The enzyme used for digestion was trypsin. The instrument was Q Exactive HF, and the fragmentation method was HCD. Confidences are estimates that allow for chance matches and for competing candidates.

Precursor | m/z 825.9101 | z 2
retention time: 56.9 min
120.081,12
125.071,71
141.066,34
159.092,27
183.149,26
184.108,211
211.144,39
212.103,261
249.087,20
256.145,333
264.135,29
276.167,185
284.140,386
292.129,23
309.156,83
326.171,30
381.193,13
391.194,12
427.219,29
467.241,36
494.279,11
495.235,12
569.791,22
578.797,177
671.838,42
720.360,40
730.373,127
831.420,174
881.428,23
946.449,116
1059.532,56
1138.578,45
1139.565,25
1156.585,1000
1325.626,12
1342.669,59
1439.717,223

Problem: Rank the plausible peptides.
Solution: [Delta:H(2)C(2)]-NAPWPLDTPIEDTR (confidence 85%); else other (confidence 15%)

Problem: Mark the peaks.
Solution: 141.066 = b1 | 159.092 = Imm-W | 183.149 = int(PL-CO) | 184.108 = a2 | 211.144 = int(PL) | 212.103 = b2 | 256.145 = int(PW-CO) | 276.167 = y2 | 284.140 = int(PW) | 292.129 = b3-NH3 | 309.156 = b3 | 326.171 = int(PLD) | 381.193 = int(PWP) | 391.194 = y3 | 427.219 = int(PLDT) | 467.241 = a4 | 494.279 = int(PWPL) | 495.235 = b4 | 569.791 = y10-H2O++ | 578.797 = y10++ | 671.838 = y11++ | 720.360 = y12++ | 730.373 = y6 | 831.420 = y7 | 946.449 = y8 | 1059.532 = y9 | 1138.578 = y10-H2O | 1139.565 = y10-NH3 | 1156.585 = y10 | 1325.626 = y11-NH3 | 1342.669 = y11 | 1439.717 = y12